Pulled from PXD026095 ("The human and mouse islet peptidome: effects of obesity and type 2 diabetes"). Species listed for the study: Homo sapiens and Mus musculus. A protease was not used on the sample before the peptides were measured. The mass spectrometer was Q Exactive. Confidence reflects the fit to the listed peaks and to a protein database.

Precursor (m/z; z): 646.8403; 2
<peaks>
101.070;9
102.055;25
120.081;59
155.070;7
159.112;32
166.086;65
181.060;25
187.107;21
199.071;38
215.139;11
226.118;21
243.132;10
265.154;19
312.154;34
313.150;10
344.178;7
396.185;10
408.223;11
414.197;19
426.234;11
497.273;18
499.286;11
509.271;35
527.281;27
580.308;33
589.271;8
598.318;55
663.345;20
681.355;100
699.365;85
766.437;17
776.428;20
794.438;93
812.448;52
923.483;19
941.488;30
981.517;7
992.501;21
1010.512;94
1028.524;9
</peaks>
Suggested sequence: TPQSLATLESVF
Conf.: 99%
Mods: none | Chemical formula: C58H93N13O20 | Precursor error: +0.0 ppm | Matched intensity: 83% | Bond coverage: 8 of 11 | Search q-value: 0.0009 | Observed mass: 1291.666 Da
Ions assigned:
<peaks>
101.070;9 "Imm-Q"
102.055;25 "Imm-E"
120.081;59 "Imm-F"
155.070;7 "n/a"
159.112;32 "internal SV-CO"
166.086;65 "y1"
181.060;25 "n/a"
187.107;21 "internal SV"
199.071;38 "n/a"
215.139;11 "internal TL"
226.118;21 "internal PQ"
243.132;10 "internal LE"
265.154;19 "y2"
312.154;34 "n/a"
313.150;10 "internal PQS"
344.178;7 "internal TLE"
396.185;10 "b4-H2O"
408.223;11 "n/a"
414.197;19 "b4"
426.234;11 "internal PQSL"
497.273;18 "internal PQSLA"
499.286;11 "a5"
509.271;35 "b5-H2O"
527.281;27 "b5"
580.308;33 "b6-H2O"
589.271;8 "n/a"
598.318;55 "b6"
663.345;20 "n/a"
681.355;100 "b7-H2O"
699.365;85 "b7"
766.437;17 "n/a"
776.428;20 "n/a"
794.438;93 "b8-H2O"
812.448;52 "b8"
923.483;19 "b9-H2O"
941.488;30 "b9"
981.517;7 "n/a"
992.501;21 "n/a"
1010.512;94 "b10-H2O"
1028.524;9 "b10"
</peaks>